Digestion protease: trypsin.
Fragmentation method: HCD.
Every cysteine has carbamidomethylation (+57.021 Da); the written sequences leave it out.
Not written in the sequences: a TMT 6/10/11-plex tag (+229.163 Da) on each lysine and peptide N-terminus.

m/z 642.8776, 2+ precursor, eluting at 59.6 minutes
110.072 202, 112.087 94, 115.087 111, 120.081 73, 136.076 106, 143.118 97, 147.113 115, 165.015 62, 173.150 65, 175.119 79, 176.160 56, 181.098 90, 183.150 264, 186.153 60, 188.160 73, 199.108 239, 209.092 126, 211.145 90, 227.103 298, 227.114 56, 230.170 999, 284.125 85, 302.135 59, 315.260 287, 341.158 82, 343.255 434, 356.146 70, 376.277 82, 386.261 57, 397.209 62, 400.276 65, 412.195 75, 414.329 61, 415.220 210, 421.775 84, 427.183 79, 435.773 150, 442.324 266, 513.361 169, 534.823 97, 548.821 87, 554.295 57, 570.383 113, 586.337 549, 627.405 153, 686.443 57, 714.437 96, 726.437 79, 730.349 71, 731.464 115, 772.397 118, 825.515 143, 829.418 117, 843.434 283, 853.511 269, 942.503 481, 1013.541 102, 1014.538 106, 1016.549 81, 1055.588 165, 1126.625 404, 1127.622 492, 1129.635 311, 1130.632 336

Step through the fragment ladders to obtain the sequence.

The precursor, m/z 642.8776 with charge state 2+, has neutral mass 1283.741 Da.

y ladder (C-terminus first), start = water + proton (19.018):
y ion 415.220: +396.202 = a gap, left open
y ion 772.397: +357.177 = a gap, left open
y ion 843.434: +71.037 = A
y ion 942.503: +99.069 = V
From: last y ion; to: whole peptide (MH+); difference: 342.24 = L/I with the terminal +229.16

b ions read from the N-terminal end; the starting point is a proton (1.007):
b1 343.255: +342.248 = L/I with the terminal +229.16
b2 442.324: +99.069 = V
b3 513.361: +71.037 = A
b4 570.383: +57.022 = G
b5 627.405: +57.022 = G
b6 714.437: +87.032 = S

The complement of y 415.220 lies 156.10 from b 714.437: R

What the steps support is LVAGGSR<gap 396.202>; they leave the rest open. I and L are not distinguished.

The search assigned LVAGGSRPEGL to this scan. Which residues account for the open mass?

PEGL weighs 396.201, for the gap of 396.202.
Total: 1283.740 Da calculated, 1283.741 Da from the precursor.

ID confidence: very high
Peak identities: [(112.087, "R-NH3 immonium"), (230.170, "tag ion"), (284.125, "int(PEG)"), (315.260, "a1"), (343.255, "b1"), (397.209, "y4-H2O"), (414.329, "a2"), (415.220, "y4"), (435.773, "b7(2+)"), (442.324, "b2"), (513.361, "b3"), (548.821, "b9(2+)"), (554.295, "y5-NH3"), (570.383, "b4"), (627.405, "b5"), (686.443, "a6"), (714.437, "b6"), (772.397, "y8"), (843.434, "y9"), (853.511, "b7-NH3"), (942.503, "y10")]